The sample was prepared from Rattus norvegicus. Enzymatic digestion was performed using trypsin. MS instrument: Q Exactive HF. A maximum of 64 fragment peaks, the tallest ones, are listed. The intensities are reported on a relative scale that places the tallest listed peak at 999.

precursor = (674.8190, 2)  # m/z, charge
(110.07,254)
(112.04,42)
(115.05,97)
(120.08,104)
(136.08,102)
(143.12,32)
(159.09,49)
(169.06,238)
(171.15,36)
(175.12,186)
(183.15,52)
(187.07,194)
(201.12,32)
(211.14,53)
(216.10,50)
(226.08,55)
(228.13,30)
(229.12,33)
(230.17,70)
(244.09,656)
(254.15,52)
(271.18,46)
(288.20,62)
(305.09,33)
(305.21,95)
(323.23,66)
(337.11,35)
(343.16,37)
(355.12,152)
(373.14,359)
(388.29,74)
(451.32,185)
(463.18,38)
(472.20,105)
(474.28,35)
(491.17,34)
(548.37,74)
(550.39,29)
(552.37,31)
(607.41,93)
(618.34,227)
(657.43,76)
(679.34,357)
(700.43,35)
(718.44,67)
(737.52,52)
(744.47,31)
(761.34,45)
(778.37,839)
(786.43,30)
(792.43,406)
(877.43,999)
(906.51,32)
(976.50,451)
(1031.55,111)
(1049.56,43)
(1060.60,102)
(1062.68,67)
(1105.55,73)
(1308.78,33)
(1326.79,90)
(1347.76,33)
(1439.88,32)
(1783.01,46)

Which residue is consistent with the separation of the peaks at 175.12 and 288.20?
A gap of 113.08 fits leucine or isoleucine (L/I), residue mass 113.08.

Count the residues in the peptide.
Length: 12 residues.

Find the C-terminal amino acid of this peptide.
R, that is, arginine.

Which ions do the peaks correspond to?
175.12 -> y1 +R | 288.20 -> y2 +L | 474.28 -> y3 +W | 618.34 -> y5 +SG | 778.37 -> y6 +C(cam) | 877.43 -> y7 +V | 976.50 -> y8 +V | 1105.55 -> y9 +E | 187.07 -> b2 +(ac)-SG | 244.09 -> b3 +G | 373.14 -> b4 +E | 472.20 -> b5 +V | 271.18 -> y2-NH3 | 761.34 -> y6-NH3 | 169.06 -> b2-H2O | 226.08 -> b3-H2O | 355.12 -> b4-H2O | 216.10 -> a3 | 115.05 -> int GG | 201.12 -> int EV-CO | 229.12 -> int EV | 305.09 -> int C(cam)SG | 343.16 -> int GGEV | 491.17 -> int C(cam)SGW | 159.09 -> imm(W)

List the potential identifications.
{"(ac)-SGGEVVC(cam)SGWLR": 0.99}

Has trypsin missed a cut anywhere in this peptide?
Zero.

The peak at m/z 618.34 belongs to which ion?
m/z 618.34: y5, the last 5 residues (SGWLR), charge 1+.